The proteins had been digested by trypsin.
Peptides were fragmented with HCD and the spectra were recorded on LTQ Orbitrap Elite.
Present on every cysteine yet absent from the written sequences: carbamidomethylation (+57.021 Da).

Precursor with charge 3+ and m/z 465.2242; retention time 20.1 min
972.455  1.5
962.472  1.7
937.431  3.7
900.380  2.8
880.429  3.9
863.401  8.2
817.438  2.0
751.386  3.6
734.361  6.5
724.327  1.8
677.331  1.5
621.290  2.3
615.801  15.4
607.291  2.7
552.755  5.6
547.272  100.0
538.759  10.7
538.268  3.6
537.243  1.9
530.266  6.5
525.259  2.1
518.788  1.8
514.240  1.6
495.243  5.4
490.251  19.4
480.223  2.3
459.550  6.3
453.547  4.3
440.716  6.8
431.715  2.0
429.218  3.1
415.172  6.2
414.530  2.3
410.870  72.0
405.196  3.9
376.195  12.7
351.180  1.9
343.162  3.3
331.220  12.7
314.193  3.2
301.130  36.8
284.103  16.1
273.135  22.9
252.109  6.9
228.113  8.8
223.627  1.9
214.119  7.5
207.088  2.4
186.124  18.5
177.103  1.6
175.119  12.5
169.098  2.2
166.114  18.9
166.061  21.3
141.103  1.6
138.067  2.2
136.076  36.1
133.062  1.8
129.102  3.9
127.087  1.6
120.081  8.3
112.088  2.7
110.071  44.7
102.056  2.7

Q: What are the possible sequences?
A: YHNVEGFTDRR
Confidence: secure

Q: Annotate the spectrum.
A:
imm E	102.056
imm H	110.071
imm R-NH3	112.088
imm F	120.081
imm Y	136.076
y2++	166.114
y1	175.119
internal NV-CO	186.124
internal NV	214.119
y3++	223.627
internal HN	252.109
a2	273.135
b2	301.130
y2-NH3	314.193
y2	331.220
internal NVE	343.162
internal HNV	351.180
y6++	376.195
y10+++	410.870
b3	415.172
y3-NH3	429.218
y7-H2O++	431.715
y7++	440.716
parent-NH3+++	459.550
internal HNVE	480.223
y8++	490.251
b4	514.240
y4-NH3	530.266
y9-H2O++	538.268
y9-NH3++	538.759
y9++	547.272
y10-NH3++	607.291
y10++	615.801
y5-NH3	677.331
y6-NH3	734.361
y6	751.386
y7-NH3	863.401
y7	880.429
y8-NH3	962.472